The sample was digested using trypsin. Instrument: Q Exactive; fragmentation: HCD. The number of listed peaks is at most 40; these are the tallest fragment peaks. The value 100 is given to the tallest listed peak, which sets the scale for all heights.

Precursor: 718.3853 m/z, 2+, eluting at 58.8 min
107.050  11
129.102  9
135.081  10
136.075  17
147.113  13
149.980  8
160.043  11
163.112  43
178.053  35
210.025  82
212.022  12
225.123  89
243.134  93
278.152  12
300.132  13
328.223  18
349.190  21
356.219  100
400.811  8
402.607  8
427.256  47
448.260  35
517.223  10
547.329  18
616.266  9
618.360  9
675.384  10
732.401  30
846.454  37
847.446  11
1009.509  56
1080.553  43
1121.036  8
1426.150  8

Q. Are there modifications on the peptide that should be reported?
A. Yes, record acetylation on the N-terminus.

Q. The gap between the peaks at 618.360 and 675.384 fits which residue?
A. Here the gap is 57.024, a match for glycine (G) with its residue mass of 57.021.

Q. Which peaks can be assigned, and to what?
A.
* 147.113 = y1
* 278.152 = y2
* 349.190 = y3
* 448.260 = y4
* 547.329 = y5
* 618.360 = y6
* 675.384 = y7
* 732.401 = y8
* 846.454 = y9
* 1009.509 = y10
* 1080.553 = y11
* 243.134 = b2
* 356.219 = b3
* 427.256 = b4
* 129.102 = y1-H2O
* 225.123 = b2-H2O
* 328.223 = a3
* 300.132 = int. NGGA
* 136.075 = immonium Y

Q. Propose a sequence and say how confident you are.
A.
1) [Acetyl]-SILAYNGGAVVAMK: 0.99